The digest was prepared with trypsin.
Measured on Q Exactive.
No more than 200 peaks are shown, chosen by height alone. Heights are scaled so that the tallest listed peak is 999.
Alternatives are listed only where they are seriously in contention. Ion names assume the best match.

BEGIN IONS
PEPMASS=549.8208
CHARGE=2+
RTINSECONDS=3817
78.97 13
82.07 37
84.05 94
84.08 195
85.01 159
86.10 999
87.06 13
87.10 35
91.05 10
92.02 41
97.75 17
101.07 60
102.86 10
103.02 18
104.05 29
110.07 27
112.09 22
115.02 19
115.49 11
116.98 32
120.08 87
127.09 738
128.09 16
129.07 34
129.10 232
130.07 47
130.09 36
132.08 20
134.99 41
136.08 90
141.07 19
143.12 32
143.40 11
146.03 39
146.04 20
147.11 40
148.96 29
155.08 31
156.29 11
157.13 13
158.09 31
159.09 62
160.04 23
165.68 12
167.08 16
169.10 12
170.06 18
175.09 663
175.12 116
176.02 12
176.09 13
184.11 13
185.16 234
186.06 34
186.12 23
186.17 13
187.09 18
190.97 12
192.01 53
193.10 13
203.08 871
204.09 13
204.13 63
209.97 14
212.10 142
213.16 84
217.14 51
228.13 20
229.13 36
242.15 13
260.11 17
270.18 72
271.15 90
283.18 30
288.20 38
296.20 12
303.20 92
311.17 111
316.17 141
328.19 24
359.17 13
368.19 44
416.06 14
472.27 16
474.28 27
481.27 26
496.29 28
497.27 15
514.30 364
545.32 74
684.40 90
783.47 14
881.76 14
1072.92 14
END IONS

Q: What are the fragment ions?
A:
y1 +K: 147.11
y2 +G: 204.13
y3 +V: 303.20
y5 +PN: 514.30
y7 +GI: 684.40
y8 +V: 783.47
b2 +AM: 203.08
b3 +I: 316.17
y1-H2O: 129.10
y1-NH3: 130.09
y2-H2O: 186.12
y5-NH3: 497.27
a2: 175.09
PN-CO internal: 184.11
IV-CO internal: 185.16
PN internal: 212.10
IV internal: 213.16
PNV internal: 311.17
PNVG internal: 368.19
imm(K-NH3): 84.08
imm(L/I): 86.10
imm(N): 87.06
imm(M): 104.05
imm(L/I) iso1: 87.10
a2 iso1: 176.09
IV-CO internal iso1: 186.17
b2 iso1: 204.09

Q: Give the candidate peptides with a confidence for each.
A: AMIVGIPNVGK
Match confidence: 0.99

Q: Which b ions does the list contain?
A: b2 and b3.